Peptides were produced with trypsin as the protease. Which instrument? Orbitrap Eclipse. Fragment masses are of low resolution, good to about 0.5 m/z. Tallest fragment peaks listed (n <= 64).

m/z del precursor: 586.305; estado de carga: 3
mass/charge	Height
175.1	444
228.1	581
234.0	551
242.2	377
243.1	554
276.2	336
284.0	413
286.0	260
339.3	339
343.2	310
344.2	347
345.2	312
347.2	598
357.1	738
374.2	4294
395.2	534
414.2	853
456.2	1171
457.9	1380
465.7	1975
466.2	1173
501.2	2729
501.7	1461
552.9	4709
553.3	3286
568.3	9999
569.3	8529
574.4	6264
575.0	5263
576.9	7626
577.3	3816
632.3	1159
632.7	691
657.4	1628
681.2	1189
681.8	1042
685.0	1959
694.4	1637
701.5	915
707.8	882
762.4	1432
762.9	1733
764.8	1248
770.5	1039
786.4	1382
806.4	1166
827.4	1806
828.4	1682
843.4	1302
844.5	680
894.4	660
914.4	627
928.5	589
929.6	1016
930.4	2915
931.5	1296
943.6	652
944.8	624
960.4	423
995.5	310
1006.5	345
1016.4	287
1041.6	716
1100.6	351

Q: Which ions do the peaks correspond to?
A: 234.0 -> y2 +SK, 347.2 -> y3 +L, 657.4 -> y5 +YF, 786.4 -> y6 +E, 843.4 -> y7 +G, 930.4 -> y8 +S, 465.7 -> y8++, 707.8 -> y12++, 228.1 -> b2 +KV, 343.2 -> b3 +D, 456.2 -> b4 +L, 827.4 -> b7 +EIE, 414.2 -> b7++, 914.4 -> b8 +S, 457.9 -> b8++, 1100.6 -> b10 +GE, 632.3 -> b11++ +Y, 762.9 -> b13++ +FL, 568.3 -> b5-NH3, 844.5 -> y7 iso1, 931.5 -> y8 iso1

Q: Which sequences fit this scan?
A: KVDLEIESGEYFLSK 0.99